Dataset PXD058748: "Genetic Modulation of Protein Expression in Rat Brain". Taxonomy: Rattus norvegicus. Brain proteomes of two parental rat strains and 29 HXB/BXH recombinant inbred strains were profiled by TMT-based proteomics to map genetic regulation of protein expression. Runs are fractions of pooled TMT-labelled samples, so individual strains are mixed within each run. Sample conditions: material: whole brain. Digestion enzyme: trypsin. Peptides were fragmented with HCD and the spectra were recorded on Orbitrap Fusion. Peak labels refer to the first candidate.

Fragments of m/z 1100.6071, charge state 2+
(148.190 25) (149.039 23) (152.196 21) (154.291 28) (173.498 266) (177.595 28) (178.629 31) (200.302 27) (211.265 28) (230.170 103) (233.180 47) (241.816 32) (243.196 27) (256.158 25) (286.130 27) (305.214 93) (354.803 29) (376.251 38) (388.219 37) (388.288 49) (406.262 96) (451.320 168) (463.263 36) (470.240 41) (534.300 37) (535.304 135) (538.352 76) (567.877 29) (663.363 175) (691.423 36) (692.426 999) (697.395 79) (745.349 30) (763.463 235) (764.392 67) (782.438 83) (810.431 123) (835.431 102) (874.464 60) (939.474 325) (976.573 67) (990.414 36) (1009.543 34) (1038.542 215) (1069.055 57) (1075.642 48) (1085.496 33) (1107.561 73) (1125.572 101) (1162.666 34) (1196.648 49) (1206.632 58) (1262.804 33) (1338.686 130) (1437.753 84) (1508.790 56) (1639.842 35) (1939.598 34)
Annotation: 451.320 -> y1 +K(tmtpro), 538.352 -> y2 +S, 692.426 -> y4 +PG, 763.463 -> y5 +A, 976.573 -> y7 +NV, 1075.642 -> y8 +V, 1162.666 -> y9 +S, 406.262 -> b1 +(tmtpro)-T, 535.304 -> b2 +E, 663.363 -> b3 +Q, 810.431 -> b4 +F, 939.474 -> b5 +E, 1038.542 -> b6 +V, 1125.572 -> b7 +S, 1338.686 -> b9 +VN, 1437.753 -> b10 +V, 1508.790 -> b11 +A, 1107.561 -> b7-H2O, 1206.632 -> b8-H2O, 782.438 -> a4, 305.214 -> whole tag
Top hit: (tmtpro)-TEQFEVSVNVAPGSK(tmtpro)
Posterior probability: 99%
Precursor error: -1.6 ppm | Intensity explained: 66% | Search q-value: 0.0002 | From protein: Inter alpha-trypsin inhibitor, heavy chain 4 (Itih4, F7EYF5) | Position in protein: 125-139 | Species: Rattus norvegicus | Neutral mass: 2199.200 Da